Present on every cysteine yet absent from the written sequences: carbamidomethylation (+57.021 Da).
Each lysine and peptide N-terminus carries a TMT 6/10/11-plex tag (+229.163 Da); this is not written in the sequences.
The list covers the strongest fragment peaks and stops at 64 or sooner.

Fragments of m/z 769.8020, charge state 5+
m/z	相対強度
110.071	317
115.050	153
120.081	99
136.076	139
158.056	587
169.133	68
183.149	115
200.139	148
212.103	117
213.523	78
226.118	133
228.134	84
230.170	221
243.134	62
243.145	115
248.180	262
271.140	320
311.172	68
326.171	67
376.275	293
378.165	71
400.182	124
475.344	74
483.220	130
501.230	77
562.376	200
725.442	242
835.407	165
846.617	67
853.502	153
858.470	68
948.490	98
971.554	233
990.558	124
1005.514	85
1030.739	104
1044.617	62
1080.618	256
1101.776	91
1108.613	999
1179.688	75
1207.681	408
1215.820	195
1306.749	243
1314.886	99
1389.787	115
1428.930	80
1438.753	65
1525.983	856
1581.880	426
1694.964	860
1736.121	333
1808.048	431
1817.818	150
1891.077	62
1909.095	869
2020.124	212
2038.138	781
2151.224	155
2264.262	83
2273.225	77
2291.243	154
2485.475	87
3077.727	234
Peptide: TM(+15.99)LEDLGM(+15.99)DDEGDDDPVPLPNVNAAILKK [good, 90%]
Modified residues: oxidation on M2 and oxidation on M8; Theoretical neutral mass: 3843.9731 Da; Precursor error: +0.1 ppm; Bonds covered: 12 of 28; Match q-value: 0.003; Observed mass: 3843.974 Da; Order not shown by the fragments: T1-D5, M8-V17, P18-L19, A25-I26, L27-K28
Peak assignments: tag ion = 230.17, y_1 = 376.28, b_5 = 835.41, y_3 = 846.62, b_6 = 948.49, b_7 = 1005.51, y_5 = 1030.74, y_6 = 1101.78, y_7 = 1215.82, y_8 = 1314.89, y_9 = 1428.93, y_10 = 1525.98, y_12 = 1736.12

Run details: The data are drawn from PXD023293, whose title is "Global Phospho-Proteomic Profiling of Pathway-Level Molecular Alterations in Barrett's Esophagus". The sample was obtained from Homo sapiens. Conditions of this sample: material: esophageal biopsy; multiplexed: Barrett's esophagus, paired adjacent normal and non-Barrett's control biopsies. Digestion protease: trypsin. Run on Q Exactive HF-X. Note that fragments of known charge are reported as if singly charged.